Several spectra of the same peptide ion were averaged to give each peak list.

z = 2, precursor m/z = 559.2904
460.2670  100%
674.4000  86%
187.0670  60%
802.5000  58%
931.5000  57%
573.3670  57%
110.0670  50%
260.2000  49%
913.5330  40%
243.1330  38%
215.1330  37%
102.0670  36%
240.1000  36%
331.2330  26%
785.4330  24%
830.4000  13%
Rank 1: GEEQTIEALK, probability 0.99
PTMs: none
Matched intensity: 75%
Order not fixed by the main ion series: G1-E2, E3-Q4, L9-K10
Assignments: y4+ at 460.2670; y6+ at 674.4000; b2+ at 187.0670; y8+ at 931.5000; y5+ at 573.3670; y2+ at 260.2000; y8-H2O+ at 913.5330; int IE at 243.1330; int TI at 215.1330; y3+ at 331.2330; y7-NH3+ at 785.4330

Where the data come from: Species sampled: Rattus norvegicus. Ions fragmented via CID.